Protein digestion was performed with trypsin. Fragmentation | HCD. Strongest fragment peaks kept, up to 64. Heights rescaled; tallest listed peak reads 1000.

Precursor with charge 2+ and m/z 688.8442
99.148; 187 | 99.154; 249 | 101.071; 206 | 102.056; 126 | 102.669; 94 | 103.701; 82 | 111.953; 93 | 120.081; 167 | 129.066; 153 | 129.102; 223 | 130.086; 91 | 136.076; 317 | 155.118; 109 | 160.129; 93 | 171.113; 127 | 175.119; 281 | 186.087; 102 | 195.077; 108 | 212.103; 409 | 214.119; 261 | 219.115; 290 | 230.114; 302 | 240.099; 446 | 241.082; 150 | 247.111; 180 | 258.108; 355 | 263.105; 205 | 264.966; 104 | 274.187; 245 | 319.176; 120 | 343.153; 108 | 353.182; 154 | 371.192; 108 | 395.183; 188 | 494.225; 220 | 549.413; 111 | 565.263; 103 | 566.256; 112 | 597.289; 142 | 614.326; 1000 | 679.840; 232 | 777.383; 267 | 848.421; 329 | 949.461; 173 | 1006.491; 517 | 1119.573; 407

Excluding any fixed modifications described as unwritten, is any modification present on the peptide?
Nope.

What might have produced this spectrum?
QEIGTAYPGGEVR, probability 99%

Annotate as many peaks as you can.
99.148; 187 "unknown" | 99.154; 249 "unknown" | 101.071; 206 "a1" | 102.056; 126 "E immonium" | 102.669; 94 "unknown" | 103.701; 82 "unknown" | 111.953; 93 "unknown" | 120.081; 167 "unknown" | 129.066; 153 "unknown" | 129.102; 223 "unknown" | 130.086; 91 "unknown" | 136.076; 317 "Y immonium" | 155.118; 109 "unknown" | 160.129; 93 "unknown" | 171.113; 127 "int IG" | 175.119; 281 "y1" | 186.087; 102 "unknown" | 195.077; 108 "unknown" | 212.103; 409 "int PGG" | 214.119; 261 "unknown" | 219.115; 290 "unknown" | 230.114; 302 "a2" | 240.099; 446 "b2-H2O" | 241.082; 150 "b2-NH3" | 247.111; 180 "unknown" | 258.108; 355 "b2" | 263.105; 205 "unknown" | 264.966; 104 "unknown" | 274.187; 245 "y2" | 319.176; 120 "unknown" | 343.153; 108 "unknown" | 353.182; 154 "b3-H2O" | 371.192; 108 "b3" | 395.183; 188 "unknown" | 494.225; 220 "unknown" | 549.413; 111 "unknown" | 565.263; 103 "unknown" | 566.256; 112 "unknown" | 597.289; 142 "y6-NH3" | 614.326; 1000 "y6" | 679.840; 232 "p-H2O++" | 777.383; 267 "y7" | 848.421; 329 "y8" | 949.461; 173 "y9" | 1006.491; 517 "y10" | 1119.573; 407 "y11"